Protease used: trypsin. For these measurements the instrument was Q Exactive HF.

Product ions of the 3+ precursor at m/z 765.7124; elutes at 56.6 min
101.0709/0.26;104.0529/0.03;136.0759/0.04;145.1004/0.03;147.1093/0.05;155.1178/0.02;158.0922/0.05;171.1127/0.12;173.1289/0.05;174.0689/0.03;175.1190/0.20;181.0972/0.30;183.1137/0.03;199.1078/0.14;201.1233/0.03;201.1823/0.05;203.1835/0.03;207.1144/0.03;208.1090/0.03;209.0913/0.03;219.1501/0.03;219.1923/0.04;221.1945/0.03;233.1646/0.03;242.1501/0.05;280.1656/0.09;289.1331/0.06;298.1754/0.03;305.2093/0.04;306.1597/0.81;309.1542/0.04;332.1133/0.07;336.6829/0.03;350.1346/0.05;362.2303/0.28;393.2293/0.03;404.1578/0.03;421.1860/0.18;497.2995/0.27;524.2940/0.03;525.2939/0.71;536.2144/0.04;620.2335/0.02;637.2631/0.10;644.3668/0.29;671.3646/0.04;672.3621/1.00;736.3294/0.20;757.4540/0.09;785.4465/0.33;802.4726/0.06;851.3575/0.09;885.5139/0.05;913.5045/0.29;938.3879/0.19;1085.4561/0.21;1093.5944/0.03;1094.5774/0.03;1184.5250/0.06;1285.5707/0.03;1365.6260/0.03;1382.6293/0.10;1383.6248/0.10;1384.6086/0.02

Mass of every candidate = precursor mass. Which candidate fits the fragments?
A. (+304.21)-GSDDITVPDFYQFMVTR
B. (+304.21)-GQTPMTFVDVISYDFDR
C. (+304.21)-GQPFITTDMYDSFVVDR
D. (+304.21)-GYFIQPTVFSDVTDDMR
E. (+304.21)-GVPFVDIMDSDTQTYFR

Option D, (+304.21)-GYFIQPTVFSDVTDDMR.

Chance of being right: 0.99
Peak annotations: 101.07 -> Q immonium | 104.05 -> M immonium | 136.08 -> Y immonium | 158.09 -> y(1)-NH3 | 171.11 -> PT-CO internal | 173.13 -> TV-CO internal | 175.12 -> y(1) | 181.10 -> PT-H2O internal | 183.11 -> TV-H2O internal | 199.11 -> PT internal | 201.12 -> TV internal | 242.15 -> IQ internal | 280.17 -> PTV-H2O internal | 289.13 -> y(2)-NH3 | 298.18 -> PTV internal | 306.16 -> y(2) | 350.13 -> FSD internal | 362.23 -> b(1) | 404.16 -> y(3)-NH3 | 421.19 -> y(3) | 497.30 -> a(2) | 525.29 -> b(2) | 536.21 -> y(4) | 620.23 -> y(5)-NH3 | 637.26 -> y(5) | 644.37 -> a(3) | 672.36 -> b(3) | 736.33 -> y(6) | 757.45 -> a(4) | 785.45 -> b(4) | 851.36 -> y(7) | 885.51 -> a(5) | 913.50 -> b(5) | 938.39 -> y(8) | 1085.46 -> y(9) | 1093.59 -> b(7)-H2O | 1094.58 -> b(7)-NH3 | 1184.53 -> y(10) | 1285.57 -> y(11) | 1382.63 -> y(12) | 1383.62 -> y(12) iso1